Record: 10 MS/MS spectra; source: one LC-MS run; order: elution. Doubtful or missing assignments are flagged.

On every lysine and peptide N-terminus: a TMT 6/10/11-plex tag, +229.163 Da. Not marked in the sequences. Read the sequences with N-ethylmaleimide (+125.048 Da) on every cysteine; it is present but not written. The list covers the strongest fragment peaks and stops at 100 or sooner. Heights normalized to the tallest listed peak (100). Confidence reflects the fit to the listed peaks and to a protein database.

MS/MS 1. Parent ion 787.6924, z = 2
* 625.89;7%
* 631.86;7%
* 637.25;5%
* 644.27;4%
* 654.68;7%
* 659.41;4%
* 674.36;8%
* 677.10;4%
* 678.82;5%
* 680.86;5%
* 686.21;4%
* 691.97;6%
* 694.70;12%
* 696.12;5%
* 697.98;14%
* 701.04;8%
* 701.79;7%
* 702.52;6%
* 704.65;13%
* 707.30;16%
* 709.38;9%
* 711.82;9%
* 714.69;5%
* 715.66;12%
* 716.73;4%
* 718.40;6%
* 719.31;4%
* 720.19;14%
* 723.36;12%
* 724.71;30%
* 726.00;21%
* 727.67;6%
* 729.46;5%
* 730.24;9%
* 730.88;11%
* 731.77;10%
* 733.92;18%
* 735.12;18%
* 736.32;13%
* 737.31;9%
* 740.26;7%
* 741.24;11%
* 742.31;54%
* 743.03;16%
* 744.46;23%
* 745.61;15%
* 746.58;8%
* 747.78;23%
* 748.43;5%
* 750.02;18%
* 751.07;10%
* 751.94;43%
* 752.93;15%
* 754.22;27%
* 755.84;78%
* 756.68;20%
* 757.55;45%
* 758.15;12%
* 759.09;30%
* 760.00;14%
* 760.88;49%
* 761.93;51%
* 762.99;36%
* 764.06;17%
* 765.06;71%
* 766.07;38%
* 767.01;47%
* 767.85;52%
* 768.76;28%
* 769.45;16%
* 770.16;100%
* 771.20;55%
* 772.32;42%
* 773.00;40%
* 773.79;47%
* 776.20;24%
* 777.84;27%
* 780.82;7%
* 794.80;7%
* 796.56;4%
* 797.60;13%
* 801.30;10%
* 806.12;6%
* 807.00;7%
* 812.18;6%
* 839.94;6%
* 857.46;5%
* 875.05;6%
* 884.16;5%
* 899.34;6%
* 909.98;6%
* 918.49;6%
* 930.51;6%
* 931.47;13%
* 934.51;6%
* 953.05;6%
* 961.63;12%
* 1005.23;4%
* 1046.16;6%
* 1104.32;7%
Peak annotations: nothing assigned
Likeliest peptide: no peptide assigned

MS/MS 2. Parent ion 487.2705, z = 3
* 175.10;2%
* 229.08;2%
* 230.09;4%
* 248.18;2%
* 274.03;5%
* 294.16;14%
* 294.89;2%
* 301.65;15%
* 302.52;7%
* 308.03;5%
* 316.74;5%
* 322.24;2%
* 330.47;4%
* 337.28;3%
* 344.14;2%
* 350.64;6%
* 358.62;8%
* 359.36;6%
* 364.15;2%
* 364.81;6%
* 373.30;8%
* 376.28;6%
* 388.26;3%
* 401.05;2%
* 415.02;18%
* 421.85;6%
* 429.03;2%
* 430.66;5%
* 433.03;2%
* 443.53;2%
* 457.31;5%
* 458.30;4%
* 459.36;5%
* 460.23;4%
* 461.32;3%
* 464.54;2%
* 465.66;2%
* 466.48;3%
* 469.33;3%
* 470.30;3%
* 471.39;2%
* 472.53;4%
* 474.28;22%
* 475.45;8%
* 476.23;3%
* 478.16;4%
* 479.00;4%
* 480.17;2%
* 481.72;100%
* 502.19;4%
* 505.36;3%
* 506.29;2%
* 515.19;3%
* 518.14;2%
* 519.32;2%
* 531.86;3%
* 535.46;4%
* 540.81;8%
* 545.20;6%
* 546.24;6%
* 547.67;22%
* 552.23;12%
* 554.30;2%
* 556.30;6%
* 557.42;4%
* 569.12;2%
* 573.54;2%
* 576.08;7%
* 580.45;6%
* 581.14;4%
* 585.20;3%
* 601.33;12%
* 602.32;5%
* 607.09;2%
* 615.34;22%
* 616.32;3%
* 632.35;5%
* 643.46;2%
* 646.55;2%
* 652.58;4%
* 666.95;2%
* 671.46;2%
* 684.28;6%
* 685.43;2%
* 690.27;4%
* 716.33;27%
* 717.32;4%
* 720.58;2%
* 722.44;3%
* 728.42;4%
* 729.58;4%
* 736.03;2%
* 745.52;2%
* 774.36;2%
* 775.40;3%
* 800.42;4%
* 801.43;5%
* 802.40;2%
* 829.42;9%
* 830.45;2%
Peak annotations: 322.24 (y2 +FR); 774.36 (y6); 556.30 (b3 +VQV); 800.42 (b5 +ED)
Likeliest peptide: VQVEDLSHFR with an M+1 precursor
Probability correct: 25%
Alternatives: none close

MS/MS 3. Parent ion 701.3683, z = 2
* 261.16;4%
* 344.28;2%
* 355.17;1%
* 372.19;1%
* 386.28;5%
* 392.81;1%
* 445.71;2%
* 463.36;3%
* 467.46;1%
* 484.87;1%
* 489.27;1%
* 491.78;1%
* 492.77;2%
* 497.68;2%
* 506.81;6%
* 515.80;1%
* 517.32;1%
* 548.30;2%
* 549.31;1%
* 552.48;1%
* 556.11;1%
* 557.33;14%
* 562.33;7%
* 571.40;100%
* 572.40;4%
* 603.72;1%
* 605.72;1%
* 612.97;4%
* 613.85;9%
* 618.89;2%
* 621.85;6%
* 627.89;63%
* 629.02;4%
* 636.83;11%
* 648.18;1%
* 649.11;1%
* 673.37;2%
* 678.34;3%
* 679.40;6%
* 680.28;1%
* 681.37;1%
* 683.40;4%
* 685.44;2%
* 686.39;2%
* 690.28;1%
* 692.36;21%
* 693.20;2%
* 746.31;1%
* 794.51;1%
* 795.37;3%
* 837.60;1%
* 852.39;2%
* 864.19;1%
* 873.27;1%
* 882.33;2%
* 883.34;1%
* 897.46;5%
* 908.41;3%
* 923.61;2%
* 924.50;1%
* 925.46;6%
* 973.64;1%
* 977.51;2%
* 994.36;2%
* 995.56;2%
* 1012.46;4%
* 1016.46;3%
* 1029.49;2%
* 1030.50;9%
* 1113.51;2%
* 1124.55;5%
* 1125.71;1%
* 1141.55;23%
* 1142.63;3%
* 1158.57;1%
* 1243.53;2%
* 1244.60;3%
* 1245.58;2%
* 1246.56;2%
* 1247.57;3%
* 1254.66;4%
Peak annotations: 261.16 (y2 +LE); 1016.46 (y8); 386.28 (b1 +R); 925.46 (b5); 1012.46 (b6 +S); 1141.55 (b7 +E); 571.40 (b7^2); 1254.66 (b8 +L); 627.89 (b8^2); 673.37 (y6-H2O); 795.37 (b4-NH3); 908.41 (b5-NH3); 995.56 (b6-NH3); 1124.55 (b7-NH3); 683.40 (a3); 897.46 (a5); 692.36 (precursor-H2O^2); 1125.71 (b7-NH3 M+1); 1142.63 (b7 M+1)
Likeliest peptide: RPCTLSELE
Probability correct: 70%
Alternatives: none close

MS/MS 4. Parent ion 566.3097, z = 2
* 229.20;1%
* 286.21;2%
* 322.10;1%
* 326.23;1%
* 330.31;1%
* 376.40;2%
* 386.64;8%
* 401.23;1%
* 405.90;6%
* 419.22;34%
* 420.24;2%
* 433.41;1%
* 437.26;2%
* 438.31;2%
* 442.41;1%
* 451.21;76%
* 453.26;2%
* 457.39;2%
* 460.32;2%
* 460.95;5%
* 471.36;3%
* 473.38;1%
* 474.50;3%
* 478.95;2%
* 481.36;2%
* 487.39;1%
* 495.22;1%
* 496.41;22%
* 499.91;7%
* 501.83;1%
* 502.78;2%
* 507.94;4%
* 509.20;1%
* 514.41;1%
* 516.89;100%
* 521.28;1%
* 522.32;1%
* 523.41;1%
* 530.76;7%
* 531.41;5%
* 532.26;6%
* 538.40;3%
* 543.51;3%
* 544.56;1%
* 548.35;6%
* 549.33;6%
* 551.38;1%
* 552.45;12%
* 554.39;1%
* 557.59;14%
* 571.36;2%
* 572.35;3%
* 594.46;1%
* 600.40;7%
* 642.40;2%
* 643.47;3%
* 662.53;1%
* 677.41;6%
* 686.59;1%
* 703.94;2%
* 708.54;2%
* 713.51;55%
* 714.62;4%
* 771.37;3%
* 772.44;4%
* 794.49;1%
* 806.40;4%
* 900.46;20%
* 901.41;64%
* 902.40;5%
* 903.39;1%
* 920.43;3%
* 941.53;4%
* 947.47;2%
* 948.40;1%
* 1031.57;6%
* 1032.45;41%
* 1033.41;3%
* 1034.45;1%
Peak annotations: 419.22 (y4); 532.26 (y5 +L); 600.40 (b3 +ALW); 713.51 (b4 +L); 941.53 (b6 +PM); 572.35 (a3); 557.59 (precursor-H2O^2); 420.24 (y4 M+1); 714.62 (b4 M+1)
Likeliest peptide: ALWLPMGD
Probability correct: 55%
Alternatives: none close

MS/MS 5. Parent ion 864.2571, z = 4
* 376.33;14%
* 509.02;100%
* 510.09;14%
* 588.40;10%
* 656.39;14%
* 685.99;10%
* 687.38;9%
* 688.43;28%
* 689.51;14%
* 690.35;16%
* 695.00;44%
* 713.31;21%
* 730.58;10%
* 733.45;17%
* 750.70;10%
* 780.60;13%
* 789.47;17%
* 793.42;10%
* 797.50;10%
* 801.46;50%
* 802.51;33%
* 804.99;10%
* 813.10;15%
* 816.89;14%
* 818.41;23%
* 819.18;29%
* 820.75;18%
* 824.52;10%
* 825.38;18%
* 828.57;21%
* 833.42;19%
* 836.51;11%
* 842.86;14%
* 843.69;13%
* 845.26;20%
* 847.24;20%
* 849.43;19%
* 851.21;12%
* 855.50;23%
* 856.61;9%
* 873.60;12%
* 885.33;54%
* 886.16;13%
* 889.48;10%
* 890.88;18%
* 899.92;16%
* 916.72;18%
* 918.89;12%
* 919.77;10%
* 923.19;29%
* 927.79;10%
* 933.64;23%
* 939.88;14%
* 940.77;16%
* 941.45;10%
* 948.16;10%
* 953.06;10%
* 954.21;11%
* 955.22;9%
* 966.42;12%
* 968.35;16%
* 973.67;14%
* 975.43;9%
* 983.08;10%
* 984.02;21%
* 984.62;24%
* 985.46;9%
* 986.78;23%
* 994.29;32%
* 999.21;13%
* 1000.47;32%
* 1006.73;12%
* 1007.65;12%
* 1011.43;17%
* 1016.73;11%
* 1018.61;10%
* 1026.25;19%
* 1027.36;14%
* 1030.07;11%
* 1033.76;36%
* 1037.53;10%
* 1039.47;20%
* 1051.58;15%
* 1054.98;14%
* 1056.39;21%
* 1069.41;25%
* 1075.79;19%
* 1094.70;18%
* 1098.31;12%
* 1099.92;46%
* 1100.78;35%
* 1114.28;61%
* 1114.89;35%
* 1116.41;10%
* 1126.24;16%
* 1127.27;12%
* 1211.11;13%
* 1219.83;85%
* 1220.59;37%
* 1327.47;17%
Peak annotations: nothing assigned
Likeliest peptide: no peptide assigned

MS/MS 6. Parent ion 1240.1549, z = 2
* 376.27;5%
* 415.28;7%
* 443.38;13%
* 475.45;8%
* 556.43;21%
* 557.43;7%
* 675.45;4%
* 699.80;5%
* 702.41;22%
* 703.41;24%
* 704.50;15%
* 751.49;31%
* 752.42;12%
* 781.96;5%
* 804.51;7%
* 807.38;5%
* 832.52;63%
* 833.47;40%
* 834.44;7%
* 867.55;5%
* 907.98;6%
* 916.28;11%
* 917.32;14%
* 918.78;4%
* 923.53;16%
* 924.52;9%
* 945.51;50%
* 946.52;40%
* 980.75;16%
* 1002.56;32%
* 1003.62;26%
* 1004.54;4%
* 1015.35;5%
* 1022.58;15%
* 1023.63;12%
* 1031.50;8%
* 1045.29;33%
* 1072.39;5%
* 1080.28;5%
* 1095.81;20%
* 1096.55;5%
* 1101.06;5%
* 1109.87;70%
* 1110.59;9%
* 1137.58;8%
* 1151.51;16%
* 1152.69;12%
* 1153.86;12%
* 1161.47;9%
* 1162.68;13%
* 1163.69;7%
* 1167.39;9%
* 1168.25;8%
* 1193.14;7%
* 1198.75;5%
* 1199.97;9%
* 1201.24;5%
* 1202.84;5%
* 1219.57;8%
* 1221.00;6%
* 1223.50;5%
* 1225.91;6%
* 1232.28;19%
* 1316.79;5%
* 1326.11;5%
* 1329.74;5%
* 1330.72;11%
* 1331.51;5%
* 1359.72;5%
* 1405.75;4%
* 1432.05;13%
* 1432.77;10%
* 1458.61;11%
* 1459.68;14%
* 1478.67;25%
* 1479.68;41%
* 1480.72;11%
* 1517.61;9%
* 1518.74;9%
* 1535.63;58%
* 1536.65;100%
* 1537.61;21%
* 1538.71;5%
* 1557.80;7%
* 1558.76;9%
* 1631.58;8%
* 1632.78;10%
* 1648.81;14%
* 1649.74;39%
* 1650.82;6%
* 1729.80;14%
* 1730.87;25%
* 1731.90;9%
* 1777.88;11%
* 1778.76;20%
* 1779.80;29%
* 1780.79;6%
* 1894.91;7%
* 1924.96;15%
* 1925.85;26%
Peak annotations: nothing assigned
Likeliest peptide: unidentified

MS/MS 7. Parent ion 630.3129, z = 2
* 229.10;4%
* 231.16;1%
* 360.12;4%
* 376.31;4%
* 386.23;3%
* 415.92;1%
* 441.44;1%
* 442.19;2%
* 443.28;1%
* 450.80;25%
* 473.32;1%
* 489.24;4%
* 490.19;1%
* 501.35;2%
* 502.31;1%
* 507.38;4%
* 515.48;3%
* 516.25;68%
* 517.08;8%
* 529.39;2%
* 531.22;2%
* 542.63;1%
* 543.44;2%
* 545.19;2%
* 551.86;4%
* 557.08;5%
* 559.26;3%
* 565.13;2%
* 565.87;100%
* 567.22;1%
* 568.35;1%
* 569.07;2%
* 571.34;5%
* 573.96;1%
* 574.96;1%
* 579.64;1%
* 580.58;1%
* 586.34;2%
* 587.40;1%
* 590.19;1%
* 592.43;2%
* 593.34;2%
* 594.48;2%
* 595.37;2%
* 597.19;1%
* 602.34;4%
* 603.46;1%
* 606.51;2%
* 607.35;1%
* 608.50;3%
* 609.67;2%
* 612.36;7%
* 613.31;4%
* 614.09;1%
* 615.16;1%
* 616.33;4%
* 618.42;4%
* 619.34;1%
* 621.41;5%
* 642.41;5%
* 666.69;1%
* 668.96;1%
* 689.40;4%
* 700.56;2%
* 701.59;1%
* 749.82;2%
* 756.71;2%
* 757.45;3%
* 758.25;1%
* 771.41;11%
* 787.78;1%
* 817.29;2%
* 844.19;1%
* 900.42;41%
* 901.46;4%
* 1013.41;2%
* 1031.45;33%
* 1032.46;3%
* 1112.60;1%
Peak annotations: nothing assigned
Likeliest peptide: no confident match

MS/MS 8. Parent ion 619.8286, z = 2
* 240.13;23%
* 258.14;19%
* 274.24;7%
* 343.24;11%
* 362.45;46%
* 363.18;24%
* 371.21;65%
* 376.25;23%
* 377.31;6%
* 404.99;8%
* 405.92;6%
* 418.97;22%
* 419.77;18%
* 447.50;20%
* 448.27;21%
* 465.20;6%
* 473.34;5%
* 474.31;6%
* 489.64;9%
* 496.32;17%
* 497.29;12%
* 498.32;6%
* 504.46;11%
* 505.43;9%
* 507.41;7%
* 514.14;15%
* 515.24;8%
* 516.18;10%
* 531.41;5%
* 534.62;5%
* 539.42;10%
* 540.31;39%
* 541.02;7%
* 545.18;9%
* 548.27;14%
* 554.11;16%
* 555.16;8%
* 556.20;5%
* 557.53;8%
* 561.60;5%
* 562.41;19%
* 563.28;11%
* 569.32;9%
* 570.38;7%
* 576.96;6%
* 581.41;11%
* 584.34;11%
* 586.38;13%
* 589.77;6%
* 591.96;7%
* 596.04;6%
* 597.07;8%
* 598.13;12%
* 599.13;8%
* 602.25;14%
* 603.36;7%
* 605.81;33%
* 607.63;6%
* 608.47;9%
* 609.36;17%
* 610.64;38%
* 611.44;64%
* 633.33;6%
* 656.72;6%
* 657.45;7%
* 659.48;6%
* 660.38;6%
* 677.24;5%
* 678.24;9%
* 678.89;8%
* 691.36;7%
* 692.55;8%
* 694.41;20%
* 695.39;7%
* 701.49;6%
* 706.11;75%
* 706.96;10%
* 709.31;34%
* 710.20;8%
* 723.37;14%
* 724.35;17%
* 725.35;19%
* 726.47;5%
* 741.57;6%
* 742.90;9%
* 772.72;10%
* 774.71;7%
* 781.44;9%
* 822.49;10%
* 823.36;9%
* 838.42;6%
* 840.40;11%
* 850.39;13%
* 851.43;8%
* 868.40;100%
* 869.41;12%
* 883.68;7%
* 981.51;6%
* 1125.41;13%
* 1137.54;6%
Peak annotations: nothing assigned
Likeliest peptide: none found

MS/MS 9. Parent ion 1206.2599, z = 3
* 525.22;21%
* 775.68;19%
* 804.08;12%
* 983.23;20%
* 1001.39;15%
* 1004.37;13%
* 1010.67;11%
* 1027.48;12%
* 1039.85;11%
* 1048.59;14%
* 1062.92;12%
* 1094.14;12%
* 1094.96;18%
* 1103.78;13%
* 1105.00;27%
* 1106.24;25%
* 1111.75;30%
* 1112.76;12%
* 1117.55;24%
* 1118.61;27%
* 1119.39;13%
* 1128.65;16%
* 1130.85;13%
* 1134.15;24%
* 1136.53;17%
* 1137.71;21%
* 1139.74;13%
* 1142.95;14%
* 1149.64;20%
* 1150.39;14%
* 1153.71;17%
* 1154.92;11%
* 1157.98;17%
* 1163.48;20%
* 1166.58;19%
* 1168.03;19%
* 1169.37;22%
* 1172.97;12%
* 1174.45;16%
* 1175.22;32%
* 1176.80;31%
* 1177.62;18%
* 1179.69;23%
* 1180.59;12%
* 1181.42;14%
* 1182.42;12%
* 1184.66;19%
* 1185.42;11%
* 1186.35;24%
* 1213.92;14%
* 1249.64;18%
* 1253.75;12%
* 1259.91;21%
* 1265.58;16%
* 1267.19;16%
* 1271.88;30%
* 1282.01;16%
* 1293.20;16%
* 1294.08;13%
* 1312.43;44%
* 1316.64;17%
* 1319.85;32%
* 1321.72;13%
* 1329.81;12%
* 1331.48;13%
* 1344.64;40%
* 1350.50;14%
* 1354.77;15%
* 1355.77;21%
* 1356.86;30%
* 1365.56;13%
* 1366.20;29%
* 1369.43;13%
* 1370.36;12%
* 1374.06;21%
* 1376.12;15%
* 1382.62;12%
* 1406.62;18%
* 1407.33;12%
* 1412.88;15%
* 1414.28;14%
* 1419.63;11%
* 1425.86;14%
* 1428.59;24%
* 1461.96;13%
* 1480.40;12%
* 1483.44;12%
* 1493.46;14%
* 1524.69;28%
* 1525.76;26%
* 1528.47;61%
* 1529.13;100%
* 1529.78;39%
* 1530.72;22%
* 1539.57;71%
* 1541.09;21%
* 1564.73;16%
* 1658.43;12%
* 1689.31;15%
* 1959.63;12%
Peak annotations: nothing assigned
Likeliest peptide: none found

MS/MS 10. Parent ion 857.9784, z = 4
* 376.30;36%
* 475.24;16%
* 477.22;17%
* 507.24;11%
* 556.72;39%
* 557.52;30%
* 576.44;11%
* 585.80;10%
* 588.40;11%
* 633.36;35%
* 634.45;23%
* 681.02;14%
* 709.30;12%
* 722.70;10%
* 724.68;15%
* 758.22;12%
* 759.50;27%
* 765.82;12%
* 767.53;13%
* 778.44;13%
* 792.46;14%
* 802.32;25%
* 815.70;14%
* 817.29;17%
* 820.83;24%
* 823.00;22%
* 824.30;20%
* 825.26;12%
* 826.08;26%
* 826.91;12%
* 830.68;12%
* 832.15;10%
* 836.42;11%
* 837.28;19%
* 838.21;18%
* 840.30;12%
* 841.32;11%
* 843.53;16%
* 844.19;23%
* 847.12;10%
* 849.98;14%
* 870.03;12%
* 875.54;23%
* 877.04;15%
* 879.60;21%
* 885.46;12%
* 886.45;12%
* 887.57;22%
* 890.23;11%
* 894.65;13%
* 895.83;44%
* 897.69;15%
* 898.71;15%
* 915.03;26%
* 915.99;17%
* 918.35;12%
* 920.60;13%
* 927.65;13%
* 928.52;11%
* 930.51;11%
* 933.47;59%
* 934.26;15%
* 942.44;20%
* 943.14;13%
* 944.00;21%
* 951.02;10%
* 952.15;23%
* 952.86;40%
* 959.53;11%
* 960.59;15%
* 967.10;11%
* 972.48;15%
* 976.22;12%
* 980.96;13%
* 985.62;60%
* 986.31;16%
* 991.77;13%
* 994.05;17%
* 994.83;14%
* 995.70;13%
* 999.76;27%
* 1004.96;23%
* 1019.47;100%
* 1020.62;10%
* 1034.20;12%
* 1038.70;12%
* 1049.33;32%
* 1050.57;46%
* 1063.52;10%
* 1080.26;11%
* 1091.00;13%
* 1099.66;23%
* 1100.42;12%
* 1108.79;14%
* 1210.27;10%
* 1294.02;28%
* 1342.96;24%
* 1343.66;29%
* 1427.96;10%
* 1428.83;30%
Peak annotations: nothing assigned
Likeliest peptide: no reliable match

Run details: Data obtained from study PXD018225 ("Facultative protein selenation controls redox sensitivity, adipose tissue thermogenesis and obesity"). The material is from Mus musculus. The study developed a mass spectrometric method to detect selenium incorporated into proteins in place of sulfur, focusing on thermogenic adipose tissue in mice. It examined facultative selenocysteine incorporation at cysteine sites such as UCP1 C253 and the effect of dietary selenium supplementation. Tissue homogenized with TCEP and iodoacetamide or NEM alkylation, LysC/trypsin digestion, C18 SPE; nanoLC C18 180 min gradient, data-dependent MS/MS on Orbitrap (Fusion/Velos), some experiments with TMT SPS-MS3 quantitation. The enzyme used for digestion was trypsin. Recorded with CID fragmentation (instrument: LTQ Orbitrap Velos). Fragments were measured at unit resolution, so match them within 0.5 m/z.